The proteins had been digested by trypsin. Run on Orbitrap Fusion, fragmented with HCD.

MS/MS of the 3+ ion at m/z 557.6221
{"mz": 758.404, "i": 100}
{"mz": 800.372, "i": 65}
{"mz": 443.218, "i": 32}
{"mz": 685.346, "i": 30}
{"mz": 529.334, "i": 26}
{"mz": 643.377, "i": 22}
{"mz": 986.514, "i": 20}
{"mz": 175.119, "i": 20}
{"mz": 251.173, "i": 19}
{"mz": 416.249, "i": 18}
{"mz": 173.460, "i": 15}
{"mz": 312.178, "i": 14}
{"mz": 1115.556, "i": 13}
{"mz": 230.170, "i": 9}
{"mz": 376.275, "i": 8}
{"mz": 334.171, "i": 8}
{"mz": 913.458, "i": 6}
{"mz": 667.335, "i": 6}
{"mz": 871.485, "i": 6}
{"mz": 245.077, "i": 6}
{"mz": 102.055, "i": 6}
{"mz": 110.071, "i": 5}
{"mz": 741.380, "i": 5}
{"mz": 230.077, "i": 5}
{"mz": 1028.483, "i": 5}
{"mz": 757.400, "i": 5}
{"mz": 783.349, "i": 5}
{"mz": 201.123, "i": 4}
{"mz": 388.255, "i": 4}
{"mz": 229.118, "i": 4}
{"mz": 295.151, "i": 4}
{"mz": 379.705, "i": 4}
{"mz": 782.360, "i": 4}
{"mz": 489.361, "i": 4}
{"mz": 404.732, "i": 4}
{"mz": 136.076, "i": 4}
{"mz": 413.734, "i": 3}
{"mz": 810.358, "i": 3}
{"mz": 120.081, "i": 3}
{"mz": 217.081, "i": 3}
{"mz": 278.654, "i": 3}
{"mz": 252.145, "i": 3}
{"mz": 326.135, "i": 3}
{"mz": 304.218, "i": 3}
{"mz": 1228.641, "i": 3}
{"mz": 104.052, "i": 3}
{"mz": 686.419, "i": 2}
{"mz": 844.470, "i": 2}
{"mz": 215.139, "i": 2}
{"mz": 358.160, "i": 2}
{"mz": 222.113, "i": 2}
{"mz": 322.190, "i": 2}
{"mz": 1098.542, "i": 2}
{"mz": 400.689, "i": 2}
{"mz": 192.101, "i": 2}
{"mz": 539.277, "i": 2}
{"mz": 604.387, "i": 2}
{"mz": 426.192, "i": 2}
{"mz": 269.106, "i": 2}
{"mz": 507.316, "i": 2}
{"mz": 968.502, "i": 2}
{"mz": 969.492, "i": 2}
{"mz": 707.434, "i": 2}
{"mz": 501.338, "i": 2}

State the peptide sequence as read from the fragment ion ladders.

The precursor's neutral mass is 1669.844 Da, given m/z 557.6221 and charge 3+.

y series, reading in from the C-terminus, initial value water plus a proton (19.018):
y1 175.119: +156.101 = R
y2 312.178: +137.059 = H
y3 443.218: +131.040 = M
y5 685.346: +242.128 = a gap that could be E + L/I
y6 800.372: +115.026 = D
y7 913.458: +113.086 = L/I
y8 1028.483: +115.025 = D
From the final y ion to the whole peptide (MH+): 642.37 = an open gap

b fragments, read from the N-terminus, starting with one proton (1.007):
b1 416.249: +415.242 = W with the terminal +229.16
b2 529.334: +113.085 = L/I
b3 643.377: +114.043 = N
b4 758.404: +115.027 = D
b5 871.485: +113.081 = L/I
b6 986.514: +115.029 = D
b7 1115.556: +129.042 = E
b8 1228.641: +113.085 = L/I
Between the last b ion and the whole peptide (MH+ - H2O): 424.20 = an open gap

The matched sequence, (+229.16)-WLNDLDELMHR, has a theoretical mass of 1669.845 Da. Caveat: nothing in these steps tells L from I.

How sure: 99%
Explained peaks:
- 758.404: b4
- 800.372: y6
- 443.218: y3
- 685.346: y5
- 529.334: b2
- 643.377: b3
- 986.514: b6
- 175.119: y1
- 416.249: b1
- 312.178: y2
- 1115.556: b7
- 230.170: cleaved tag
- 334.171: y5-H2O^2
- 913.458: y7
- 667.335: y5-H2O
- 871.485: b5
- 245.077: DE internal
- 102.055: immonium E
- 110.071: immonium H
- 741.380: b4-NH3
- 230.077: ND internal
- 1028.483: y8
- 783.349: y6-NH3
- 201.123: DL-CO internal
- 388.255: a1
- 229.118: DL internal
- 295.151: y2-NH3
- 782.360: y6-H2O
- 217.081: DE-CO internal
- 278.654: y4^2
- 1228.641: b8
- 104.052: immonium M
- 358.160: LDE internal
- 222.113: y3^2
- 400.689: y6^2
- 539.277: y4-NH3
- 426.192: y3-NH3
- 269.106: MH internal
- 968.502: b6-H2O
- 969.492: b6-NH3
- 501.338: a2